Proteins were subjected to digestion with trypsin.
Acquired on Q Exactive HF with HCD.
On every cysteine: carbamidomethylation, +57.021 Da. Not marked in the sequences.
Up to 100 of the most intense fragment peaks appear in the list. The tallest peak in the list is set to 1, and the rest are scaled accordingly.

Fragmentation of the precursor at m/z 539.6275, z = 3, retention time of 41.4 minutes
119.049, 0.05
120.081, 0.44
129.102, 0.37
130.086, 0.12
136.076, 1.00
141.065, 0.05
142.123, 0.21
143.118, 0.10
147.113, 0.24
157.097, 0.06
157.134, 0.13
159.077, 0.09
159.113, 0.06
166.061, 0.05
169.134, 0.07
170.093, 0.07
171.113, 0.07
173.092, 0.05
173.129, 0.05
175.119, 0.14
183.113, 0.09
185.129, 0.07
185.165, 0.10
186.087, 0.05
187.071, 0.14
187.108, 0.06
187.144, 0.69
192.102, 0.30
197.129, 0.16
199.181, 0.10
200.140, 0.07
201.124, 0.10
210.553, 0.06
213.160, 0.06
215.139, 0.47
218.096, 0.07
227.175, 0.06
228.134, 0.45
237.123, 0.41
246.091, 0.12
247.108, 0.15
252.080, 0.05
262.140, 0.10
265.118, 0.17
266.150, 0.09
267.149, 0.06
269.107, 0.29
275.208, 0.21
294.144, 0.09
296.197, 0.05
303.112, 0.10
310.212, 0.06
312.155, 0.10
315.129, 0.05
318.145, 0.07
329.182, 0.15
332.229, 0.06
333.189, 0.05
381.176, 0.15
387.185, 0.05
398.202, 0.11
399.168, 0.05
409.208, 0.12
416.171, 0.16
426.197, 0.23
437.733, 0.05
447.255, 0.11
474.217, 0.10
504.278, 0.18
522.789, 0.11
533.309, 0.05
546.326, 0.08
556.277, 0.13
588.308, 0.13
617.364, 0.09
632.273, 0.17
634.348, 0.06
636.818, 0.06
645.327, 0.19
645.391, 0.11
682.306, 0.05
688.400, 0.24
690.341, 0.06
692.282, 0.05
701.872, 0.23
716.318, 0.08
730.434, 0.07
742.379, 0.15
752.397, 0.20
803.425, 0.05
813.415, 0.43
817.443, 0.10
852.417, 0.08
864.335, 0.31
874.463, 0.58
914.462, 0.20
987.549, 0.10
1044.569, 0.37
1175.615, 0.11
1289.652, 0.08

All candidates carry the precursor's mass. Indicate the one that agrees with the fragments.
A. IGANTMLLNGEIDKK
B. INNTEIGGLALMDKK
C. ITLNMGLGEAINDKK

Which one? C, ITLNMGLGEAINDKK.

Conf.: confident
Explained peaks: {"y1": 147.113, "y2": 275.208, "y4": 504.278, "y5": 617.364, "y6": 688.400, "y7": 817.443, "y8": 874.463, "y8^2": 437.733, "y9": 987.549, "y10": 1044.569, "y10^2": 522.789, "y11": 1175.615, "y11^2": 588.308, "y12": 1289.652, "y12^2": 645.327, "y13^2": 701.872, "y14^2": 752.397, "b2": 215.139, "y1-18": 129.102, "y1-17": 130.086, "y3-17^2": 187.108, "y12-17^2": 636.818, "b2-18": 197.129, "b3-18": 310.212, "b5-17": 556.277, "a2": 187.144, "int(GLG)": 228.134, "int(NMG)": 303.112, "int(TLN)": 329.182}